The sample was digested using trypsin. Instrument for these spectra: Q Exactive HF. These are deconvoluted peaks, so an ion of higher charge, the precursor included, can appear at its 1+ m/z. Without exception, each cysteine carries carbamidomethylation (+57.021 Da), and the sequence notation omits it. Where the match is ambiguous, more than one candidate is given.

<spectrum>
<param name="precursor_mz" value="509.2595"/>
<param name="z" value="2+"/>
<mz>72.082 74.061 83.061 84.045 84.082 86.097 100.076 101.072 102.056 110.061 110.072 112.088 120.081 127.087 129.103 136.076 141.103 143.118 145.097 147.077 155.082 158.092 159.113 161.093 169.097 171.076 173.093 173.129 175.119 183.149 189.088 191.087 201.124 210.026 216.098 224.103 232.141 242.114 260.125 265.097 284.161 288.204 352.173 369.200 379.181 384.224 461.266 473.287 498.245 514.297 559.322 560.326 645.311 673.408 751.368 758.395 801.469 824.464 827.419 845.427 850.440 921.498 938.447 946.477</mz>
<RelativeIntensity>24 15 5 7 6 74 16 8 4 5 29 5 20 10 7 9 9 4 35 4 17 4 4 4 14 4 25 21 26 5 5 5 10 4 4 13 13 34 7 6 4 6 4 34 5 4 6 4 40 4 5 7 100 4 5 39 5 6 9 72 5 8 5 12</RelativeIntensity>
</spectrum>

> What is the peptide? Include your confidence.
1. ATSLFEHGR (confidence 99%)

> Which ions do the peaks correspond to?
{"175.119": "y1", "232.141": "y2", "369.200": "y3", "498.245": "y4", "645.311": "y5", "758.395": "y6", "845.427": "y7", "946.477": "y8", "173.093": "b2", "260.125": "b3", "158.092": "y1-17", "352.173": "y3-17", "827.419": "y7-18", "155.082": "b2-18", "242.114": "b3-18", "145.097": "a2", "161.093": "TS-28 internal", "171.076": "TS-18 internal", "173.129": "SL-28 internal", "189.088": "TS internal", "201.124": "SL internal", "74.061": "Imm-T", "84.045": "Imm-E-18", "86.097": "Imm-L/I", "102.056": "Imm-E", "110.072": "Imm-H", "112.088": "Imm-R-17", "120.081": "Imm-F"}

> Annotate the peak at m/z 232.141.
The peak at m/z 232.141 is assigned to y2, which represents the last 2 residues (GR), charge 1+.